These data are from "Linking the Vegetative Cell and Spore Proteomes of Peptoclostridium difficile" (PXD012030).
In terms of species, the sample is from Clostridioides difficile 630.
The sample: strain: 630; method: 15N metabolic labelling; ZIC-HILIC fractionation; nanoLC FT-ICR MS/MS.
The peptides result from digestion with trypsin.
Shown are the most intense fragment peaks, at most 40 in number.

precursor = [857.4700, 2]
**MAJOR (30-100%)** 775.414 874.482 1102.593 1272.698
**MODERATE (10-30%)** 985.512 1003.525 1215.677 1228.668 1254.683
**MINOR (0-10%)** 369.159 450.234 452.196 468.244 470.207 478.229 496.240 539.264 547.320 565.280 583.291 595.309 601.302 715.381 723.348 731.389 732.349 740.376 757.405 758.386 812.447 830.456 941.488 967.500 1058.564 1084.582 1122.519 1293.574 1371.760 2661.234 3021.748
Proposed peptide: VENVGLVEVPMGTTLR
Est. probability: 99%
Other contenders: none close
Error: +7.2 ppm
Explained intensity: 81%
Cleavages seen: 8 of 15
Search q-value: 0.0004
Protein match: Iron-only hydrogenase,electron-transferring subunit HymB-like (CD630_34060, Q180Q4)
Measured neutral mass: 1712.925 Da
Residues whose order the peaks leave open: V1-N3, P10-M11, G12-R16
Ions assigned: y12 (1272.698) | y8 (874.482) | y10 (1102.593) | y7 (775.414) | y9 (1003.525) | y9-H2O (985.512) | y11 (1215.677) | y12-H2O (1254.683) | y13 (1371.760) | y7-NH3 (758.386) | y7-H2O (757.405) | y10-H2O (1084.582) | b6-NH3 (595.309) | y5 (547.320) | internal-PMGTTL (601.302)